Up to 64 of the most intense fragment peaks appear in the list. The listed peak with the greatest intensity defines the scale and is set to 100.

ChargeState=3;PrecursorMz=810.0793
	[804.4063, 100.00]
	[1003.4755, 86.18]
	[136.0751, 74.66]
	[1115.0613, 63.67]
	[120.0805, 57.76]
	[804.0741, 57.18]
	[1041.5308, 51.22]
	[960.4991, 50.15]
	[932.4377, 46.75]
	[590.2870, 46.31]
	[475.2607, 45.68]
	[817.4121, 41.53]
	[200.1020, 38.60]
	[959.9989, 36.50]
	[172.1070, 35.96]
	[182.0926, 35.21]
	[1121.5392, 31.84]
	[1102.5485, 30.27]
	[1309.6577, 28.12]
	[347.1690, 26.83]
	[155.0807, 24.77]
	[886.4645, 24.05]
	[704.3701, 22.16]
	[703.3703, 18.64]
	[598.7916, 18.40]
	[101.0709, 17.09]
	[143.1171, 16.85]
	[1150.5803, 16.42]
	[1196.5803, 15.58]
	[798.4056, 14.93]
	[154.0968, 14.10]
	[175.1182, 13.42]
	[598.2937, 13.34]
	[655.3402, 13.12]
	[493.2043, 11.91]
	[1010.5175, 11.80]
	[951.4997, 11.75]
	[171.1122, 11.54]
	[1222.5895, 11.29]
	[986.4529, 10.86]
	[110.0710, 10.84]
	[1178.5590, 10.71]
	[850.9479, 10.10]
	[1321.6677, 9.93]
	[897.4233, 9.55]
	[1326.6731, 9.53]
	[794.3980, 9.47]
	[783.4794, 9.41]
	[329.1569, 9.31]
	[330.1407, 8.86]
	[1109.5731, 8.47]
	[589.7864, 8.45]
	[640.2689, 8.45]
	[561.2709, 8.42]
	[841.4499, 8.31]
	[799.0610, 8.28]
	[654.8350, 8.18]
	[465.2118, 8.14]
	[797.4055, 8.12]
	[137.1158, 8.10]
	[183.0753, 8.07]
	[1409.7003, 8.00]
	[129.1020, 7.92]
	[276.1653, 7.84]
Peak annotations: y1 +R 175.1182 | y2 +T 276.1653 | y4 +QA 475.2607 | y5 +D 590.2870 | y6 +L 703.3703 | y7 +N 817.4121 | y8 +D 932.4377 | y9 +A 1003.4755 | y10 +V 1102.5485 | y14++ 794.3980 | y15++ +L 850.9479 | y16++ +A 886.4645 | y17++ +F 959.9989 | y19++ +FY 1115.0613 | y20++ +A 1150.5803 | b2 +QA 200.1020 | b3 +F 347.1690 | b11 1326.6731 | y9-NH3 986.4529 | b2-H2O 182.0926 | b2-NH3 183.0753 | b3-H2O 329.1569 | b3-NH3 330.1407 | b4-NH3 493.2043 | b5-NH3 640.2689 | b10-H2O++ 598.2937 | b10-NH3++ 598.7916 | b11-NH3 1309.6577 | b11-H2O++ 654.8350 | b12-H2O++ 704.3701 | b14-H2O++ 797.4055 | a1 101.0709 | a2 172.1070 | parent-H2O+++ 804.0741 | parent-NH3+++ 804.4063 | internal VA-CO 143.1171 | internal VA 171.1122 | Imm-F 120.0805 | Imm-Y 136.0751 | b11-H2O++ iso1 655.3402 | y17++ iso1 960.4991
Candidates, best first: {"QAFYFALRDTLVADNLDQATR": "99%"}
Modified residues: none | Monoisotopic mass: 2427.2183 Da | Precursor mass error: -0.9 ppm | Bonds covered: 16 of 20 | Taxon: Homo sapiens | Measured neutral mass: 2427.216 Da | Stretches of unproven order: R8-L11, Q18-A19

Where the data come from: The sample was taken from Homo sapiens. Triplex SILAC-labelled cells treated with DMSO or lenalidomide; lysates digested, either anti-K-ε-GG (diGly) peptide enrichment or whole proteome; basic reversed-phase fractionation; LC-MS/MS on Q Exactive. Experimental condition: extract: whole proteome; method: triplex SILAC (light/medium/heavy), basic reversed-phase fractionation, Q Exactive; silac mix: light lenalidomide 1 uM, medium lenalidomide 10 uM, heavy DMSO; fraction: 21. For digestion, trypsin was used. Fragmented by HCD.